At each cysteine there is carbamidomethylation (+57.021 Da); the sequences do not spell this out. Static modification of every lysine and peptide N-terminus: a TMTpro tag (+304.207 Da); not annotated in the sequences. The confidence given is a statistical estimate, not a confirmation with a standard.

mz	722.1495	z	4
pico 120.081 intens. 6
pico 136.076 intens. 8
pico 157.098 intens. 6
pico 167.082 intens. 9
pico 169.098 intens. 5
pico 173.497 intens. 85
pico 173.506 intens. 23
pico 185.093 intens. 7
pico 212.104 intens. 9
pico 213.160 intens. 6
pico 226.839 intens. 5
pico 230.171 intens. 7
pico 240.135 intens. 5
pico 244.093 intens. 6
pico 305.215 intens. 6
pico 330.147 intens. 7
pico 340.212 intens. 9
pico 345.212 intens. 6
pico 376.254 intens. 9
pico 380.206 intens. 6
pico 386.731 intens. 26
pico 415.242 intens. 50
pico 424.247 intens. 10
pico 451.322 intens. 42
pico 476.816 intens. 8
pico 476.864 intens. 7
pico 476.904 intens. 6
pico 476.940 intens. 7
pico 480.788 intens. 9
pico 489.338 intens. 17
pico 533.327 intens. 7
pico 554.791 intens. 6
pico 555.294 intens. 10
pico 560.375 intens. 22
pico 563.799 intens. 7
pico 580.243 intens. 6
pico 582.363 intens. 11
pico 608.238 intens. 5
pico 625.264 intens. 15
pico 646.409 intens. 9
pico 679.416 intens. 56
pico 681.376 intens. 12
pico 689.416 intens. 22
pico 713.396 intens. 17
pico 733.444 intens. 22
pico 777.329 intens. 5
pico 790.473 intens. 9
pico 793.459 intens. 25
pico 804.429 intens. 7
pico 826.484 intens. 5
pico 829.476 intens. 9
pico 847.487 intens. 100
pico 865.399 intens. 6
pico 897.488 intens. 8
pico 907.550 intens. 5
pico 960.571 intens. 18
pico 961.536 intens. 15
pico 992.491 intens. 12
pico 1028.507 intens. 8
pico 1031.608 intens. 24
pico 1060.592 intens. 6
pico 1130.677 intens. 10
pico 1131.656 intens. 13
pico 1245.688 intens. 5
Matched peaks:
ion	m/z
y1	451.322
y2	582.363
y3	679.416
y3^2+	340.212
y4	793.459
y8	1131.656
y9	1245.688
b1	376.254
b2	489.338
b3	560.375
b4	689.416
b5	790.473
b6	847.487
b7	960.571
b8	1031.608
b9	1130.677
b6-H2O	829.476
internal PS-CO	157.098
internal PS-H2O	167.082
internal PA	169.098
internal PS	185.093
internal NP	212.104
internal PAA	240.135
internal PSYYN	625.264
imm. Y	136.076
cleaved tag	305.215
Putative peptide: ALAETGIAVPSYYNPAAVNPMK - confident, 99%
Elemental formula: C119[13C]14H211N27[15N]4O37S
Theoretical neutral mass: 2884.5654 Da
Matched intensity: 51%
Protein: Arginine/serine-rich coiled-coil protein 2 (Rsrc2, A2RTL5)
Protein positions: 248-269
Taxon: Mus musculus

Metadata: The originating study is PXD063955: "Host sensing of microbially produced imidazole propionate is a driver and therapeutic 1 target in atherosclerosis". The biological source of the sample is Mus musculus. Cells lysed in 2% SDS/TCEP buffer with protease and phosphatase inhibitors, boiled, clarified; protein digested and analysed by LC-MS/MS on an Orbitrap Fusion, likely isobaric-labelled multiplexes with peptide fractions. The protease used was trypsin. Instrument: Orbitrap Fusion, HCD.